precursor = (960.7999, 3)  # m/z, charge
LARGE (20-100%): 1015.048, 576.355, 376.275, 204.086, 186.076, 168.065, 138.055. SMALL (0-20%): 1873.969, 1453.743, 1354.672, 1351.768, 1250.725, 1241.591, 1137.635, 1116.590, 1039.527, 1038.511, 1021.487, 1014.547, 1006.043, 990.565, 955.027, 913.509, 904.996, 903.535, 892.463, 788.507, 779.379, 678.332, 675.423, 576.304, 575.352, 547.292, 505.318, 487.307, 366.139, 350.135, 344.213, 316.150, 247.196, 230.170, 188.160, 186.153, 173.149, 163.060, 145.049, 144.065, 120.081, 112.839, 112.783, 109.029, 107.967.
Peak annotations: {"376.28": "y1 +K(tmt)", "505.32": "y2 +E", "576.36": "y3 +A", "675.42": "y4 +V", "788.51": "y5 +L", "903.54": "y6 +D", "990.57": "y7 +S", "1137.64": "y8 +F", "1250.73": "y9 +L", "1351.77": "y10 +T", "344.21": "b1 +(tmt)-N", "576.30": "b3 +MT", "1038.51": "b7", "487.31": "y2-H2O", "1021.49": "b7-NH3", "138.06": "HexNAc fragment", "144.07": "HexNAc fragment", "168.07": "HexNAc-2H2O", "186.08": "HexNAc-H2O", "204.09": "HexNAc", "366.14": "HexHexNAc", "913.51": "Y0 2+", "1015.05": "Y1 2+", "1116.59": "Y2 2+", "316.15": "internal-SDL", "350.14": "internal-FSD", "120.08": "immonium F", "230.17": "whole tag"}
Hits: {"(tmt)-N(HexNAc2Hex4)MTLFSDLVAEK(tmt)": 0.90}
Modified residues: a TMT 6/10/11-plex tag on the N-terminus, an N-glycan of composition HexNAc2Hex4 on N1 and a TMT 6/10/11-plex tag on K12 | Formula: C116[13C]8H204N18[15N]2O54S | Monoisotopic mass: 2879.3762 Da | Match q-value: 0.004 | From protein: Collagen alpha-2(VI) chain (COL6A2, P12110) | Location: 785-796 | Precursor neutral mass: 2879.378 Da

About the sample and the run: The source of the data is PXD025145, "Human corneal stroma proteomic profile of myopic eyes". The specimen is from Homo sapiens. Cross-sectional case-control study comparing the corneal stroma proteome of eyes with low versus high myopia, using lenticules removed during small incision lenticule extraction surgery. Nine eyes per group were pooled into three mixtures per group, labelled with TMT and analysed together in one multiplex split into fractions; key proteins were validated by PRM. The sample: run type: fraction series; material: corneal stroma tissue (surgical lenticule); clinical group: myopia; tmt channels: low myopia (3 pools) and high myopia (3 pools); fraction: fraction 11. Digestion protease: trypsin. The spectra come from Q Exactive, and fragmentation was by HCD.